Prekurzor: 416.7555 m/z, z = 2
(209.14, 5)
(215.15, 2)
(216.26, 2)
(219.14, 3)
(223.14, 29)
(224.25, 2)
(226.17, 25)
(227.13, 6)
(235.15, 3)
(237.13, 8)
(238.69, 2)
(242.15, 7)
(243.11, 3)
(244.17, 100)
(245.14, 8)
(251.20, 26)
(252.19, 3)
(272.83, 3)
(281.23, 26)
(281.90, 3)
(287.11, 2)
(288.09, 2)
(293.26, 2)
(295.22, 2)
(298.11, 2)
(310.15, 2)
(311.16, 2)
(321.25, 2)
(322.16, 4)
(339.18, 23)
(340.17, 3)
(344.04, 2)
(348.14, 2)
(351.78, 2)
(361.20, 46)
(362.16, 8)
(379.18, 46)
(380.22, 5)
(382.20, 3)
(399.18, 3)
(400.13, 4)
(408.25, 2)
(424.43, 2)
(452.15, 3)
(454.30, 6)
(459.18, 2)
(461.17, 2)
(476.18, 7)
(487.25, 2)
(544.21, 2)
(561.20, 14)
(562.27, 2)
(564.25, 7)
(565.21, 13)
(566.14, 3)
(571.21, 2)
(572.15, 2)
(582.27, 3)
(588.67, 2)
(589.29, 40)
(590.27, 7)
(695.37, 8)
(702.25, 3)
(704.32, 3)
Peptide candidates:
1. HIQPIPK, very high, 99%
Mods: none | Molecular formula: C39H65N11O9 | Error: -0.3 ppm | Explained intensity: 66% | Bond coverage: 5 of 6 | Source protein: Plipastatin synthase subunit B (ppsB, P39846) | Position in protein: 2291-2297 | Organism: Bacillus subtilis | Neutral mass: 831.496 Da | Stretches of unproven order: P6-K7
Fragment annotation: a2 223.14; y2-H2O 226.17; y2 244.17; b2 251.20; y3-H2O 339.18; b3-H2O 361.20; b3 379.18; b3 13C 380.22; y4 454.30; b4 476.18; y5 582.27; b5 589.29; b5 13C 590.27; y6 695.37

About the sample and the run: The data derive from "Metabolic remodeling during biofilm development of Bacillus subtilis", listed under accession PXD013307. The sample was prepared from Bacillus subtilis subsp. subtilis NCIB 3610 = ATCC 6051 = DSM 10. Conditions of this sample: strain: NCIB 3610; material: pellicle biofilm cells; time: 28 h. Digestion enzyme: trypsin. Fragmentation was carried out by HCD. Low-resolution MS/MS; allow 0.5 m/z on fragment masses.